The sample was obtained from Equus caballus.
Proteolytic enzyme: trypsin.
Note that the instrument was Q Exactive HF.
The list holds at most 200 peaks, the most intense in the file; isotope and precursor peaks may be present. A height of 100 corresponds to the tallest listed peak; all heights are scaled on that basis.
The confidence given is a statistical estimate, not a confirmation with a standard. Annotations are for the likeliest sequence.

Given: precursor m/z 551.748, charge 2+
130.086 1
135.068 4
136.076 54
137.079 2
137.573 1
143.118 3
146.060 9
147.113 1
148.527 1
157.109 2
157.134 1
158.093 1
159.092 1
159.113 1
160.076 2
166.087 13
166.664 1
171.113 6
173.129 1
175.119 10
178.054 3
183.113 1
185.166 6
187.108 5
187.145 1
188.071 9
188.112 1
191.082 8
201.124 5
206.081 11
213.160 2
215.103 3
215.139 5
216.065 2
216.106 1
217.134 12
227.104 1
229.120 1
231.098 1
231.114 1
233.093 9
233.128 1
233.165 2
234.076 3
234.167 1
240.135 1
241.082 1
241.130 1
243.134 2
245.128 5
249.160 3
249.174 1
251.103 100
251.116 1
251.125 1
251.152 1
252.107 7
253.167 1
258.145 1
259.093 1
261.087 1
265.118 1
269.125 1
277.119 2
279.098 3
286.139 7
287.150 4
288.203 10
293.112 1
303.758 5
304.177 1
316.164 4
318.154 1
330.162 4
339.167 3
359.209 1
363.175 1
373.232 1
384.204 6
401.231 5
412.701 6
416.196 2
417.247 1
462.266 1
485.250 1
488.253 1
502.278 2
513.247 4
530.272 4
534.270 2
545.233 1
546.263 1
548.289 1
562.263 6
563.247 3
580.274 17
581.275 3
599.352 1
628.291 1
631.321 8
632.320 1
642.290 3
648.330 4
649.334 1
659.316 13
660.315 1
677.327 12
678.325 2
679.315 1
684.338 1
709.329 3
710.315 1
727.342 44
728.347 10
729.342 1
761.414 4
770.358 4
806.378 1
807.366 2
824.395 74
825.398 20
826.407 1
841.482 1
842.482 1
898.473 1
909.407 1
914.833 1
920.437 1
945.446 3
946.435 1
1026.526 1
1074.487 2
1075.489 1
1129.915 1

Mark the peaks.
ion	m/z
y1+ +F	166.087
y4+ +REE	580.274
y5+ +F	727.342
y6+ +P	824.395
y6++	412.701
b2+ +DY	279.098
b5+ +PFR	679.315
y2-H2O+	277.119
y4-H2O+	562.263
y4-NH3+	563.247
y5-H2O+	709.329
y5-NH3+	710.315
y6-H2O+	806.378
y6-NH3+	807.366
b2-H2O+	261.087
a2+	251.103
int PF-CO	217.134
int EE-CO	231.098
int EE-H2O	241.082
int PF	245.128
int EE	259.093
int FR	304.177
int PFR	401.231
int PFRE	530.272
int PFREE	659.316
imm. Y	136.076
imm. Y isotope	137.079
y4+ isotope	581.275
int PFREE isotope	660.315
y5+ isotope	728.347
y6+ isotope	825.398
y6+ 2nd isotope	826.407

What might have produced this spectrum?
DYPFREEF
ID confidence: good, 95%

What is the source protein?
Aldo-keto reductase family 1 member B1 (K9K208), residues 282 to 289; number of other genes with the same peptide: 1.

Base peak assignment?
m/z 251.103 corresponds to a2+, i.e. the first 2 residues (DY), charge 1+, minus CO.

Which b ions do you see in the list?
b2 and b5.